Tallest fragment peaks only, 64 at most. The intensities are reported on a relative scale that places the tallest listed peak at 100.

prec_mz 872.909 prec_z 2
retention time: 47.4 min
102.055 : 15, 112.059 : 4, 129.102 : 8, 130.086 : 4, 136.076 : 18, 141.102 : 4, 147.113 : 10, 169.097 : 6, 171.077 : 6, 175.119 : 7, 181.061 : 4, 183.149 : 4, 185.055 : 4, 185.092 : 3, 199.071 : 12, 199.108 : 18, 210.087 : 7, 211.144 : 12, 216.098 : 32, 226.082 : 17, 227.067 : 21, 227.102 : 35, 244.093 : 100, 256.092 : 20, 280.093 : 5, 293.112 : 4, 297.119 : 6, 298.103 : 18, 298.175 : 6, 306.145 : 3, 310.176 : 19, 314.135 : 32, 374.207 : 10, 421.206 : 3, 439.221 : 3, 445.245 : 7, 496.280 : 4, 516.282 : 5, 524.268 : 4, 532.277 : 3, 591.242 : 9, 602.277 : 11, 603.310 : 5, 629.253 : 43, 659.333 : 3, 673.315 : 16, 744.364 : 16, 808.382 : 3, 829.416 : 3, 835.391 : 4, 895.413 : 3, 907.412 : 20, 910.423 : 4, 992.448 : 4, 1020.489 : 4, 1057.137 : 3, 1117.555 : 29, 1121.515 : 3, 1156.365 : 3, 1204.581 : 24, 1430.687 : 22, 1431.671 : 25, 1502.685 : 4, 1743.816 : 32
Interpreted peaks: y1 = 147.113, y2 = 310.176, y3 = 439.221, y4 = 602.277, y5 = 673.315, y6 = 744.364, y7 = 907.412, y8 = 1020.489, y9 = 1117.555, y10 = 1204.581, y12 = 1430.687, b2 = 244.093, y1-H2O = 129.102, y1-NH3 = 130.086, y3-H2O = 421.206, b2-H2O = 226.082, b2-NH3 = 227.067, b3-H2O = 297.119, b3-NH3 = 298.103, a2 = 216.098, internal-AP-CO = 141.102, internal-AP = 169.097, internal-PL-CO = 183.149, internal-SP = 185.092, internal-PE-CO = 199.108, internal-PL = 211.144, internal-PE = 227.102, internal-YE = 293.112, internal-SPL = 298.175, internal-YAA = 306.145, internal-PES = 314.135, internal-PLY = 374.207, internal-PLYA = 445.245, internal-PLYAA = 516.282, internal-PESPL = 524.268, E immonium = 102.055, Y immonium = 136.076
Candidate: NEAPESPLYAAYEYK
Conf.: near certain
Monoisotopic mass: 1743.7992 Da; Cleavages seen: 12 of 14; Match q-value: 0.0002; Residues the ladder does not order: N1-E2, P4-E5

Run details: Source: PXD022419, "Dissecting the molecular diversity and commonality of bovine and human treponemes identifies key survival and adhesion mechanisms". Sample conditions: organism: Treponema pedis; material: cell pellet. Digestion: trypsin. The instrument was Q Exactive.